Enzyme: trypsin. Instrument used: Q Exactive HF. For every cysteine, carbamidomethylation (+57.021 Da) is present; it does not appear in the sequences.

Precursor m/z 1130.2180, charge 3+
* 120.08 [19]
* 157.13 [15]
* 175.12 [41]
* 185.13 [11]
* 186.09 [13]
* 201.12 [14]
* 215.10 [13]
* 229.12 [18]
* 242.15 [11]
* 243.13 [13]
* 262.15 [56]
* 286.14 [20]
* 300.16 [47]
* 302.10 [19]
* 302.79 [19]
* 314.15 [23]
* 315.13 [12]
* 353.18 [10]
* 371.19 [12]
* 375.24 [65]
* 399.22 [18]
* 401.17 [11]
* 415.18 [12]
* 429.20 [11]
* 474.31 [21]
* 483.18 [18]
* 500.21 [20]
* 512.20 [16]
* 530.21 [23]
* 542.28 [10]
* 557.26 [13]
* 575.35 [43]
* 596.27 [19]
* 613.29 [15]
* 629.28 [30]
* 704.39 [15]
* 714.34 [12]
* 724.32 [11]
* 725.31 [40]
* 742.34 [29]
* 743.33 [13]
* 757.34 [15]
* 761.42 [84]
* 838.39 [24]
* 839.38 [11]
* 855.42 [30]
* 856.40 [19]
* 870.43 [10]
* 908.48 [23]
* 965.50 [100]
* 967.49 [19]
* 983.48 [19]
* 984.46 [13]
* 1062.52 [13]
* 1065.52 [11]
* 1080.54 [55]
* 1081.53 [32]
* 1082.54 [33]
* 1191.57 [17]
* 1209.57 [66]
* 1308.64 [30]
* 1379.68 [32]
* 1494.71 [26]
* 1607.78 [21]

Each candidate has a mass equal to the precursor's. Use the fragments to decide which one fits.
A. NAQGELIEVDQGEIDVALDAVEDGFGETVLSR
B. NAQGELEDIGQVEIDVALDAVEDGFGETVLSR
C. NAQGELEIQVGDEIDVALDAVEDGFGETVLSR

Answer: C
Matched b and y fragment ions: 20 for A, 20 for B and 23 for C.

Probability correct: 99%
Annotation: 175.12 [y(1)], 262.15 [y(2)], 375.24 [y(3)], 474.31 [y(4)], 575.35 [y(5)], 704.39 [y(6)], 761.42 [y(7)], 908.48 [y(8)], 965.50 [y(9)], 1080.54 [y(10)], 1209.57 [y(11)], 1308.64 [y(12)], 1379.68 [y(13)], 1494.71 [y(14)], 1607.78 [y(15)], 186.09 [b(2)], 314.15 [b(3)], 500.21 [b(5)], 613.29 [b(6)], 742.34 [b(7)], 855.42 [b(8)], 983.48 [b(9)], 1082.54 [b(10)], 1062.52 [y(10)-H2O], 1191.57 [y(11)-H2O], 483.18 [b(5)-NH3], 596.27 [b(6)-NH3], 724.32 [b(7)-H2O], 725.31 [b(7)-NH3], 838.39 [b(8)-NH3], 1065.52 [b(10)-NH3], 714.34 [a(7)], 157.13 [internal AL-CO], 185.13 [internal AL], 201.12 [internal TV], 215.10 [internal DV], 229.12 [internal ID], 242.15 [internal IQ], 243.13 [internal EL], 286.14 [internal DVA], 300.16 [internal GEL], 302.10 [internal GDE], 315.13 [internal QGE], 353.18 [internal EIQ-H2O], 371.19 [internal EIQ], 399.22 [internal IDVA], 401.17 [internal VGDE], 415.18 [internal GDEI], 429.20 [internal GELE], 120.08 [immonium F]